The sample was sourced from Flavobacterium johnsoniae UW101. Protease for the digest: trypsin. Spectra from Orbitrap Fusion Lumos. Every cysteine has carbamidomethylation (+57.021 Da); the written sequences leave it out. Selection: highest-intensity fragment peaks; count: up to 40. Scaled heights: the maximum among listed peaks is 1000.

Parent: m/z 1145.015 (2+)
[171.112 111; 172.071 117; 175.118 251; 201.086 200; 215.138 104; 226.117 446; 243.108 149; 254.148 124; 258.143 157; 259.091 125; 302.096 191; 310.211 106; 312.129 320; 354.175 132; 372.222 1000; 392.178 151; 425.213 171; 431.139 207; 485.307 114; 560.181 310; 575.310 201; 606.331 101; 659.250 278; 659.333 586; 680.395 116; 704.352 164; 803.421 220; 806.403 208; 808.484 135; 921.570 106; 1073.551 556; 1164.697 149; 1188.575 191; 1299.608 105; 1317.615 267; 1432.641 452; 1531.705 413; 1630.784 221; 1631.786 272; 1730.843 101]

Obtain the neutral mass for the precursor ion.
The m/z less the proton mass (1.00728), all multiplied by 2, is 2288.015 Da.

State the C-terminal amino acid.
The residue is arginine (R).

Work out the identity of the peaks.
[(175.12, "y1"), (575.31, "y5"), (704.35, "y6"), (803.42, "y7"), (1073.55, "y10"), (1188.58, "y11"), (1317.62, "y12"), (1432.64, "y13"), (1531.71, "y14"), (1630.78, "y15"), (302.10, "b3"), (431.14, "b4"), (560.18, "b5"), (659.25, "b6"), (1299.61, "y12-H2O"), (172.07, "internal GN"), (201.09, "internal AE"), (259.09, "internal EE"), (1631.79, "y15 M+1")]

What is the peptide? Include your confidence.
DDAEEVVVDEDGNVVESAIER (0.99)

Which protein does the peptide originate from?
DNA gyrase subunit A (gyrA, A5FGR8), residues 821 to 841.

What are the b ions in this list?
b3, b4, b5 and b6.

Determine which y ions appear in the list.
y1, y5, y6, y7, y10, y11, y12, y13, y14 and y15.